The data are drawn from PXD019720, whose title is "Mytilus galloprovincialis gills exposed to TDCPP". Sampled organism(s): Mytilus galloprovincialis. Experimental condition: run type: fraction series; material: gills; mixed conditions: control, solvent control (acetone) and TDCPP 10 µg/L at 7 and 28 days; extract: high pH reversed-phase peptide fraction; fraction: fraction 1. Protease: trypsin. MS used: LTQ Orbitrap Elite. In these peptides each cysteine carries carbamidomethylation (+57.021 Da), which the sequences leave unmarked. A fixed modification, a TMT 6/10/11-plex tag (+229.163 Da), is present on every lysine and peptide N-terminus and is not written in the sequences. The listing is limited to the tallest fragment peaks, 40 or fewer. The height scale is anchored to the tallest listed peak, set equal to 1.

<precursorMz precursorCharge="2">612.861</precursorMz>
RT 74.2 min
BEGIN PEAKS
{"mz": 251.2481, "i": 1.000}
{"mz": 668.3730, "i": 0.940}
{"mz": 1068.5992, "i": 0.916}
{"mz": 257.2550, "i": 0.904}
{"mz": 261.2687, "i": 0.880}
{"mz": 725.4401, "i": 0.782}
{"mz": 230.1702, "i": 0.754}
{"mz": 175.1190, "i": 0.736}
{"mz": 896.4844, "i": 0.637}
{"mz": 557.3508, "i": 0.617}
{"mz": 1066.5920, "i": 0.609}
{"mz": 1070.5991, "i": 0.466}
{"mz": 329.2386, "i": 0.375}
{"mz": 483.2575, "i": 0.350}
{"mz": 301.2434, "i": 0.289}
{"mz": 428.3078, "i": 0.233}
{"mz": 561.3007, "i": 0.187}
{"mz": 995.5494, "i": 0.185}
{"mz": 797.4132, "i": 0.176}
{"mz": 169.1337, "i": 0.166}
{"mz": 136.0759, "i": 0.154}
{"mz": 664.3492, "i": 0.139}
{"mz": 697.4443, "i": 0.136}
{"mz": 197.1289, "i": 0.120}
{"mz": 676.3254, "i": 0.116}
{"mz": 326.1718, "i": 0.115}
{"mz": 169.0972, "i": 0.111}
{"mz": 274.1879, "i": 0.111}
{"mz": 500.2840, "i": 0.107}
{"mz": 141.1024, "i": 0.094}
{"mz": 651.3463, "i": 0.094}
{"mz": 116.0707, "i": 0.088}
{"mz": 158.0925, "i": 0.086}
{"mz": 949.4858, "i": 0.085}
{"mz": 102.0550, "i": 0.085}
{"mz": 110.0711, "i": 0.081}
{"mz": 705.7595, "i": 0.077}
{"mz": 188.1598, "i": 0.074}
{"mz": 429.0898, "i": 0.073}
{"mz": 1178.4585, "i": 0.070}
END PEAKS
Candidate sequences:
  VVEPAPVER (confidence 0.99)
PTMs: only the fixed ones; Calculated mass: 1223.7077 Da; Share of listed intensity explained: 53%; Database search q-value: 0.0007; Source protein: Uncharacterized protein (MGAL_10B071559, A0A8B6CUP4); Organism: Mytilus galloprovincialis; Observed mass: 1223.707 Da
Marked peaks: 175.1190 (y1); 500.2840 (y4); 668.3730 (y6); 797.4132 (y7); 896.4844 (y8); 329.2386 (b1); 428.3078 (b2); 557.3508 (b3); 725.4401 (b5); 158.0925 (y1-NH3); 483.2575 (y4-NH3); 651.3463 (y6-NH3); 301.2434 (a1); 697.4443 (a5); 141.1024 (int(PA-CO)); 169.0972 (int(PA)); 169.1337 (int(PV-CO)); 197.1289 (int(PV)); 326.1718 (int(VEP)); 102.0550 (imm(E)); 230.1702 (cleaved tag)